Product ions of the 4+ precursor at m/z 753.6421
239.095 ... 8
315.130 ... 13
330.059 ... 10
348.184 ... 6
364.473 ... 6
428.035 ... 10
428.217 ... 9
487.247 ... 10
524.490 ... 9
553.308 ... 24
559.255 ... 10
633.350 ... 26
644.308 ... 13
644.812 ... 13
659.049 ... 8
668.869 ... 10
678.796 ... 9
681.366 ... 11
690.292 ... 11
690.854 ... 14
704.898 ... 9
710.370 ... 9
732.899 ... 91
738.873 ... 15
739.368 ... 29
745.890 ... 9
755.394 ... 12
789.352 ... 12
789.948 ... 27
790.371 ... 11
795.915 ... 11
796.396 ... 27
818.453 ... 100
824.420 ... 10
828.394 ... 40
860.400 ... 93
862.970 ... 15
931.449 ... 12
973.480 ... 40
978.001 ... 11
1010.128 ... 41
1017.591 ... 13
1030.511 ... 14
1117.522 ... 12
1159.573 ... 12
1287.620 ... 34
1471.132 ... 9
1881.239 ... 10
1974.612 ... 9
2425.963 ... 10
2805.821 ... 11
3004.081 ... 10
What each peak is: y8 = 818.45, y10 +AK = 1017.59, y12++ +FT = 633.35, y13++ +A = 668.87, y15++ +GA = 732.90, y17++ +FL = 862.97, b6 = 690.29, b7 +V = 789.35, b8 +A = 860.40, b9 +L = 973.48, b9++ = 487.25, b10 +G = 1030.51, b12 +QE = 1287.62, b12++ = 644.31, int GQE = 315.13, b12++ 13C = 644.81
Peptide: (pyro)-QNAQQHVALGQEFLGAAFTAKPGAVFTAR, very likely, 90%
Mass error: -0.7 ppm | Explained intensity: 51% | Cleavages seen: 11 of 28 | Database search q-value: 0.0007 | Observed mass: 3010.539 Da

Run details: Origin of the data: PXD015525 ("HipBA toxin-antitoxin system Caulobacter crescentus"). The sample was prepared from Caulobacter vibrioides NA1000. Cells lysed by pressure disruption, TCA/acetone protein precipitation, Lys-C/trypsin digestion, SCX fractionation, Fe-IMAC phosphopeptide enrichment; nano-LC C18 reversed phase, Q Exactive data-dependent MS/MS, positive mode. The sample: strain: NA1000; material: cells; genotype: wild type; time: exponential phase; medium: PYE; extract: SCX fraction, IMAC phosphopeptide enrichment. The digesting enzyme was trypsin. Fragmentation by HCD; spectra measured on Q Exactive.